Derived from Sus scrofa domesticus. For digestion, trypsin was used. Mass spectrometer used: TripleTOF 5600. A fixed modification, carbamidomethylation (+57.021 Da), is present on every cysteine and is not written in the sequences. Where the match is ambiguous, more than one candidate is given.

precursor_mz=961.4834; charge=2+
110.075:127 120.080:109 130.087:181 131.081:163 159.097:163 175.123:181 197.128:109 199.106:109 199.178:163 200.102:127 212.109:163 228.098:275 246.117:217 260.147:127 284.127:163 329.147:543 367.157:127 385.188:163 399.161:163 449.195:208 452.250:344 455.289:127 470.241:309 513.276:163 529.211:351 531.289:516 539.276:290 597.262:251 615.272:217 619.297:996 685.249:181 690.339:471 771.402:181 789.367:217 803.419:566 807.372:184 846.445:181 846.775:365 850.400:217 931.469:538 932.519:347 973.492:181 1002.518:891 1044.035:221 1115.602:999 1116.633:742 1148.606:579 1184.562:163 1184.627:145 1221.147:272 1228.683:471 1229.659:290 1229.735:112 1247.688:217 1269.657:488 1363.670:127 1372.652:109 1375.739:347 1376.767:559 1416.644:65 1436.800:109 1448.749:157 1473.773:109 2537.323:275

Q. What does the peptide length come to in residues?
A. 17 residues.

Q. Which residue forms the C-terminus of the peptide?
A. Arginine, written R.

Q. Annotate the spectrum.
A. F immonium (120.080), y3 (449.195), b5-H2O (529.211), y5 (619.297), y6 (690.339), b7-H2O (789.367), y7 (803.419), b7 (807.372), y8 (931.469), b9-H2O (973.492), y9 (1002.518), y10 (1115.602), y11 (1228.683), y12 (1375.739), b14 (1473.773)

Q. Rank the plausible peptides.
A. GSDTWFILAQIAGLCNR [0.99]

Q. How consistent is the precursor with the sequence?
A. That is an error of +0.3 ppm, since the calculated m/z is 961.4831.

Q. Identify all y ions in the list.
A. y3, y5, y6, y7, y8, y9, y10, y11 and y12.

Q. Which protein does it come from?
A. Sodium/potassium-transporting ATPase subunit alpha (ATP1A4, A0A344X2S4), residues 423 to 439.